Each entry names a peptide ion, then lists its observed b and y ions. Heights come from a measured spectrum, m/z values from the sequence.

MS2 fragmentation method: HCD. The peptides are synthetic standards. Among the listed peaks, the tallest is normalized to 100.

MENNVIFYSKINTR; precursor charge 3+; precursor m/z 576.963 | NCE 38
1028.552 (100)(y8)  718.421 (77)(y6)  881.484 (75)(y7)  1141.636 (58)(y9)  503.294 (41)(y4)  175.119 (36)(y1)  261.090 (32)(b2)  514.780 (31)(y8++)
441.246 (29)(y7++)  390.210 (26)(y3)  631.389 (20)(y5)  571.322 (17)(y9++)  359.714 (7)(y6++)  734.899 (7)(y12++)  1240.705 (7)(y10)  276.167 (6)(y2)
489.176 (6)(b4)  588.245 (5)(b5)  375.133 (5)(b3)  620.856 (5)(y10++)  316.198 (5)(y5++)  677.878 (3)(y11++)  727.361 (2)(b12++)

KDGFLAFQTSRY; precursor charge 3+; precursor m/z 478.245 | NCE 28
632.340 (100)(b6)  526.262 (87)(y4)  654.321 (52)(y5)  561.303 (31)(b5)  425.214 (22)(y3)  779.409 (19)(b7)  182.081 (15)(y1)  801.389 (12)(y6)
448.219 (11)(b4)  401.198 (9)(y6++)  327.664 (6)(y5++)  263.635 (5)(y4++)  316.674 (4)(b6++)  244.129 (4)(b2)  390.208 (4)(b7++)  907.467 (3)(b8)
338.182 (3)(y2)  872.426 (2)(y7)  626.328 (2)(b11++)  281.155 (1)(b5++)  504.761 (1)(b9++)  454.237 (1)(b8++)  301.151 (1)(b3)  436.717 (1)(y7++)

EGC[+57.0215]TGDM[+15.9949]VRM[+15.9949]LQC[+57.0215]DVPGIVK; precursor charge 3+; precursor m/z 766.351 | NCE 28
925.452 (100)(y16++)  975.976 (78)(y17++)  513.340 (70)(y5)  887.466 (60)(y8)  716.376 (47)(y12++)  896.941 (26)(y15++)  147.113 (25)(y1)  612.408 (25)(y6)
347.102 (19)(b3)  246.181 (18)(y2)  727.435 (18)(y7)  839.428 (17)(y14++)  1055.991 (7)(y18++)  444.236 (7)(y8++)  1084.502 (5)(y19++)  508.266 (4)(y9++)

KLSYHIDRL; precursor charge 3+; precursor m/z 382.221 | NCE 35
516.314 (100)(y4)  327.190 (94)(y5++)  403.230 (72)(y3)  653.373 (54)(y5)  452.238 (51)(y7++)  288.203 (31)(y2)  408.722 (24)(y6++)  508.780 (23)(y8++)
903.468 (17)(y7)  816.436 (14)(y6)  132.102 (12)(y1)  242.186 (3)(b2)  492.282 (3)(b4)  629.341 (3)(b5)

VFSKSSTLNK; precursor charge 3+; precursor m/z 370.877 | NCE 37
261.156 (100)(y2)  649.352 (75)(y6)  147.113 (63)(y1)  374.240 (24)(y3)  562.320 (20)(y5)  475.287 (17)(y4)  777.446 (13)(y7)  864.479 (13)(y8)
247.144 (5)(b2)  506.277 (5)(y9++)

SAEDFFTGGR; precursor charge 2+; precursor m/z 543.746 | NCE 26
537.278 (100)(y5)  799.373 (99)(y7)  159.076 (91)(b2)  928.416 (85)(y8)  390.210 (68)(y4)  684.346 (67)(y6)  289.162 (39)(y3)  403.146 (28)(b4)
288.119 (28)(b3)  550.214 (16)(b5)  464.712 (13)(y8++)  175.119 (11)(y1)  697.283 (5)(b6)  232.140 (5)(y2)  500.230 (5)(y9++)  798.330 (3)(b7)
999.453 (2)(y9)  342.677 (2)(y6++)

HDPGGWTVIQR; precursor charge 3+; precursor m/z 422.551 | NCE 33
416.262 (100)(y3)  253.093 (80)(b2)  515.330 (58)(y4)  616.378 (39)(y5)  464.189 (30)(b5)  303.178 (28)(y2)  175.119 (25)(y1)  650.268 (16)(b6)
751.316 (7)(b7)  407.167 (5)(b4)  208.634 (3)(y3++)  325.638 (2)(b6++)  350.146 (2)(b3)  258.169 (2)(y4++)  850.384 (2)(b8)  376.162 (1)(b7++)
204.087 (1)(b4++)  127.050 (1)(b2++)

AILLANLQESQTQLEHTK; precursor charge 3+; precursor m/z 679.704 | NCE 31
185.128 (100)(b2)  298.213 (61)(b3)  813.908 (44)(y14++)  1071.543 (30)(y9)  1200.585 (27)(y10)  870.450 (24)(y15++)  385.219 (23)(y3)  856.452 (22)(y7)
926.992 (20)(y16++)  778.389 (19)(y13++)  514.262 (17)(y4)  1328.644 (16)(y11)  627.346 (16)(y5)  721.368 (15)(y12++)  248.160 (12)(y2)  664.826 (10)(y11++)
755.405 (10)(y6)  984.511 (7)(y8)  411.297 (6)(b4)  1441.728 (5)(y12)  147.113 (4)(y1)  536.275 (2)(y9++)  600.796 (2)(y10++)  482.334 (2)(b5)
1555.771 (2)(y13)  1626.808 (2)(y14)  596.377 (1)(b6)  709.461 (1)(b7)  428.730 (1)(y7++)  378.206 (1)(y6++)

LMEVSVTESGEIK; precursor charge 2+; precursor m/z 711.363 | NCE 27
949.484 (100)(y9)  1177.595 (59)(y11)  763.383 (52)(y7)  374.174 (49)(b3)  1048.552 (43)(y10)  245.132 (40)(b2)  862.452 (23)(y8)  662.336 (13)(y6)
473.243 (11)(b4)  533.293 (9)(y5)  260.197 (6)(y2)  446.261 (5)(y4)  147.113 (4)(y1)  560.275 (4)(b5)  1308.635 (4)(y12)  654.821 (2)(y12++)
659.343 (1)(b6)  589.301 (1)(y11++)

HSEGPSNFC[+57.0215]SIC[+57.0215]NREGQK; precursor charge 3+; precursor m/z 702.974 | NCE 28
985.428 (100)(y17++)  941.912 (70)(y16++)  225.098 (58)(b2)  877.391 (46)(y15++)  891.410 (36)(y7)  709.290 (31)(b7)  1091.526 (24)(y9)  980.905 (22)(b17++)
856.358 (21)(b8)  848.880 (20)(y14++)  147.113 (15)(y1)  428.683 (13)(b8++)  888.365 (12)(b15++)  332.193 (12)(y3)  731.379 (7)(y6)  1251.557 (7)(y10)
354.141 (6)(b3)  446.209 (6)(y7++)  1004.494 (6)(y8)  502.751 (6)(y8++)  546.267 (6)(y9++)  411.162 (5)(b4)  916.876 (5)(b16++)  626.282 (5)(y10++)
1103.421 (5)(b10)

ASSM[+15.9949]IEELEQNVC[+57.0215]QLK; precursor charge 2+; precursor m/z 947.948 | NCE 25
1018.499 (100)(y8)  548.286 (88)(y4)  889.456 (61)(y7)  1131.583 (59)(y9)  1260.625 (55)(y10)  1389.668 (55)(y11)  761.397 (50)(y6)  506.228 (38)(b5)
393.144 (34)(b4)  877.397 (33)(b8)  764.313 (30)(b7)  147.113 (29)(y1)  635.271 (27)(b6)  260.197 (24)(y2)  1006.440 (24)(b9)  388.255 (23)(y3)
647.354 (21)(y5)  868.913 (20)(y14++)  1347.610 (20)(b12)  1502.752 (14)(y12)  1134.498 (10)(b10)  1248.541 (4)(b11)  825.397 (4)(y13++)  1507.640 (3)(b13)

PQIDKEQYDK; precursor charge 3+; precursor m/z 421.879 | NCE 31
226.119 (100)(b2)  147.113 (83)(y1)  519.759 (49)(y8++)  925.426 (39)(y7)  425.203 (35)(y3)  463.217 (33)(y7++)  262.140 (31)(y2)  405.703 (27)(y6++)
682.304 (27)(y5)  454.230 (26)(b4)  583.788 (25)(y9++)  553.262 (19)(y4)  810.399 (19)(y6)  559.262 (15)(b9++)  356.187 (11)(b6++)  339.203 (10)(b3)
501.748 (6)(b8++)  420.217 (6)(b7++)